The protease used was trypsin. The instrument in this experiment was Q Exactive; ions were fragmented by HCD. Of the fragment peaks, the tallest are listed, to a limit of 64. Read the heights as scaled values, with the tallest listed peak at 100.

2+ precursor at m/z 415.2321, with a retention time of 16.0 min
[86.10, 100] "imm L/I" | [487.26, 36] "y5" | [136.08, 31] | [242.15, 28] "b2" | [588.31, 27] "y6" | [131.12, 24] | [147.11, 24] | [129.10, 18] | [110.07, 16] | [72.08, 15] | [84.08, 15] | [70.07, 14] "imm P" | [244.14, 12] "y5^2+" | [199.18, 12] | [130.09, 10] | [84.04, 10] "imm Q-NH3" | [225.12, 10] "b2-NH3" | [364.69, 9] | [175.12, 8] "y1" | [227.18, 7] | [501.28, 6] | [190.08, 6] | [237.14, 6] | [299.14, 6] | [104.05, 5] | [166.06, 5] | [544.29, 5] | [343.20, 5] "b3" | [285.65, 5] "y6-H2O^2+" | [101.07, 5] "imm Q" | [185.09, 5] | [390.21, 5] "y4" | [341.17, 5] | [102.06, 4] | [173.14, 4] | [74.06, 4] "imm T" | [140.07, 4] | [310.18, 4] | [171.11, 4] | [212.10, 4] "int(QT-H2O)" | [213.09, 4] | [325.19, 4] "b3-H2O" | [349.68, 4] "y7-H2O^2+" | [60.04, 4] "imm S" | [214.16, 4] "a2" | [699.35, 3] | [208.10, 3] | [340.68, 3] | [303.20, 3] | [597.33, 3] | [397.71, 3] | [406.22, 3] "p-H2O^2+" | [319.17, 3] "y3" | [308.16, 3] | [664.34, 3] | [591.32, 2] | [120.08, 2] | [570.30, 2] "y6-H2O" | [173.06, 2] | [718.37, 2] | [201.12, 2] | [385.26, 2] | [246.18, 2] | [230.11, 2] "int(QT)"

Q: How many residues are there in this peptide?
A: Its length is 8 residues.

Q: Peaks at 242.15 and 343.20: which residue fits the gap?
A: Observed 101.05, residue mass 101.05, matched to threonine (T).

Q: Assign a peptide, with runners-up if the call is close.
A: {"LQTPASGR": "99%"}

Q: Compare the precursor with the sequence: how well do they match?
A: The calculated m/z equals 415.2300; accordingly, the error equals +5.2 ppm.

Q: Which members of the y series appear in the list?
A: y1, y3, y4, y5 and y6.

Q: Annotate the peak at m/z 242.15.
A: The peak at m/z 242.15 is assigned to b2, which represents the first 2 residues (LQ), charge 1+.